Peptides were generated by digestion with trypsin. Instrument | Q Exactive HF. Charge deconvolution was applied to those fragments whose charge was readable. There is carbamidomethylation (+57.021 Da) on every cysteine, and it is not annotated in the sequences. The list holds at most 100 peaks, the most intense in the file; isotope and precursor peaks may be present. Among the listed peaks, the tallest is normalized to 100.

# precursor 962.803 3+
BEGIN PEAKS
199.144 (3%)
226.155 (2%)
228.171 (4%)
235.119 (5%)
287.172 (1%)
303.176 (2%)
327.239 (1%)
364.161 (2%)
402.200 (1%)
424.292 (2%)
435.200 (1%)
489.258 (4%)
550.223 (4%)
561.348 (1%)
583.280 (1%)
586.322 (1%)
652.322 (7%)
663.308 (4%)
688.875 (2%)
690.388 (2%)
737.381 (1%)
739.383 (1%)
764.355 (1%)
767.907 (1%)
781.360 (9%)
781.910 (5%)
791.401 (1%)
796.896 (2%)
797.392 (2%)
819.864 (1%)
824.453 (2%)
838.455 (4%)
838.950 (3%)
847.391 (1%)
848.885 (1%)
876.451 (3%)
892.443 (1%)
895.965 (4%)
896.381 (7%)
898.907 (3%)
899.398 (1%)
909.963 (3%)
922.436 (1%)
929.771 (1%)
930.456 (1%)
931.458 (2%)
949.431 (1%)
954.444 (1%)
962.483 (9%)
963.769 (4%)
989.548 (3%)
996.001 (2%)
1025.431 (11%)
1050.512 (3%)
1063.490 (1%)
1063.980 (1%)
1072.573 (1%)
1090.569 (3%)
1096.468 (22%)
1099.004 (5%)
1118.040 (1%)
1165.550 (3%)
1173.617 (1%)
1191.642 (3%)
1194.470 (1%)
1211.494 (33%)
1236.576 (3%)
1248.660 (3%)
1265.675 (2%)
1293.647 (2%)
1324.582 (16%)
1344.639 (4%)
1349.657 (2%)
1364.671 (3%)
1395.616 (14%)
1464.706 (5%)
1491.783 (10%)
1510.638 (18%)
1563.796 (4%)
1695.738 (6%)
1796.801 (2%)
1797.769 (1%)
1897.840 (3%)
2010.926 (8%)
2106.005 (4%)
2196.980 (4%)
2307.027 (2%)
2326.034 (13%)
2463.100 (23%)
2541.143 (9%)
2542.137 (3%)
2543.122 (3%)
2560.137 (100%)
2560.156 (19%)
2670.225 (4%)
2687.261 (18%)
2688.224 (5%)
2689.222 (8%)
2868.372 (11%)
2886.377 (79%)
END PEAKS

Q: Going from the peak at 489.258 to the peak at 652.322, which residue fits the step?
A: The difference is 163.064, which corresponds to tyrosine (Y), residue mass 163.063.

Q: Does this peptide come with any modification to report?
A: None to report.

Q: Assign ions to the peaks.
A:
| m/z | ion |
|---|---|
| 303.18 | y2 |
| 489.26 | y3 |
| 652.32 | y4 |
| 781.36 | y5 |
| 896.38 | y6 |
| 1025.43 | y7 |
| 1096.47 | y8 |
| 1211.49 | y9 |
| 1324.58 | y10 |
| 1395.62 | y11 |
| 1510.64 | y12 |
| 819.86 | y13 2+ |
| 1695.74 | y14 |
| 1796.80 | y15 |
| 898.91 | y15 2+ |
| 1897.84 | y16 |
| 949.43 | y16 2+ |
| 2010.93 | y17 |
| 1063.49 | y18 2+ |
| 2196.98 | y19 |
| 1099.00 | y19 2+ |
| 2326.03 | y20 |
| 2463.10 | y21 |
| 2560.16 | y22 |
| 2688.22 | y23 |
| 1344.64 | y23 2+ |
| 929.77 | y24 3+ |
| 199.14 | b2 |
| 327.24 | b3 |
| 424.29 | b4 |
| 561.35 | b5 |
| 690.39 | b6 |
| 876.45 | b8 |
| 989.55 | b9 |
| 1090.57 | b10 |
| 1191.64 | b11 |
| 1248.66 | b12 |
| 688.88 | b13 2+ |
| 1491.78 | b14 |
| 781.91 | b15 2+ |
| 838.46 | b16 2+ |
| 895.97 | b17 2+ |
| 996.00 | b19 2+ |
| 2106.01 | b20 |
| 1118.04 | b21 2+ |
| 1194.47 | y9-NH3 |
| 2670.23 | y23-H2O |
| 1072.57 | b10-H2O |
| 1173.62 | b11-H2O |
| 737.38 | b14-H2O 2+ |
| 2886.38 | parent |
| 226.16 | int. KP |
| 228.17 | int. VK |
| 235.12 | int. PH |
| 287.17 | int. TGK |
| 364.16 | int. PHE |
| 402.20 | int. TGKD |
| 435.20 | int. PHEA |
| 550.22 | int. PHEAD |
| 663.31 | int. PHEADL |
| 838.95 | b16 2+ 13C |
| 2689.22 | y23 13C |

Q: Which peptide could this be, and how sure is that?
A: VVKPHEADLTTGKDALDAEDEYWQR (99%)